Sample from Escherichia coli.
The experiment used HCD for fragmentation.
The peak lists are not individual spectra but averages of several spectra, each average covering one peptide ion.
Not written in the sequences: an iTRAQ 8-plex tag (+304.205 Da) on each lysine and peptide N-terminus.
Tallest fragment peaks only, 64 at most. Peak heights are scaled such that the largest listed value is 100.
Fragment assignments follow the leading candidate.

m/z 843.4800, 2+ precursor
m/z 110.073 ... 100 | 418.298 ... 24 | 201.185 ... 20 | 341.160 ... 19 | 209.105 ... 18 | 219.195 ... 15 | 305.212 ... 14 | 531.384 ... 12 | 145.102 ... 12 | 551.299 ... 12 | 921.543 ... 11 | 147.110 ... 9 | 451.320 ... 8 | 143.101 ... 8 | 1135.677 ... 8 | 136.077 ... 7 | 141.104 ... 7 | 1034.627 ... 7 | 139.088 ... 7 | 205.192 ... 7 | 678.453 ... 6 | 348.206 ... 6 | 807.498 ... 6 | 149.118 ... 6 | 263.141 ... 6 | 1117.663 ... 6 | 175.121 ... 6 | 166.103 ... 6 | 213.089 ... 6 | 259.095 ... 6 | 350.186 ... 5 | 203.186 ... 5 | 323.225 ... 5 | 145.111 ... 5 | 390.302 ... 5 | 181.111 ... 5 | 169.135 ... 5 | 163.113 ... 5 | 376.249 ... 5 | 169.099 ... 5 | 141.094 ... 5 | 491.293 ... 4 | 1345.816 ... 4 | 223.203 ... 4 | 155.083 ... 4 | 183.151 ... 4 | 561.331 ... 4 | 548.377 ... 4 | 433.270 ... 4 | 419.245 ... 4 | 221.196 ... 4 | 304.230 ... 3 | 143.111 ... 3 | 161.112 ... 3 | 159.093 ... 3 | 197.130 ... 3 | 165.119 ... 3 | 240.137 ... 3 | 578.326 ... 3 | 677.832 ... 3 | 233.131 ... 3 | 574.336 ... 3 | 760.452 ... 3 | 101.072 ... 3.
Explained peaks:
m/z 341.160: y3
m/z 551.299: y5
m/z 418.298: b1
m/z 531.384: b2
m/z 678.453: b3
m/z 807.498: b4
m/z 921.543: b5
m/z 1034.627: b6
m/z 1135.677: b7
m/z 1345.816: b9
m/z 1117.663: b7-H2O
m/z 390.302: a1
m/z 181.111: int(HA-CO)
m/z 209.105: int(HA)
m/z 348.206: int(PLH)
m/z 419.245: int(PLHA)
m/z 110.073: H immonium
m/z 305.212: cleaved tag
Sequence: ILFENLTPLHAN
Estimated confidence: 99%
Modified residues: only the fixed ones; Chemical formula: C71[13C]7H124N19[15N]O21; Monoisotopic mass: 1684.9455 Da; Explained intensity: 51%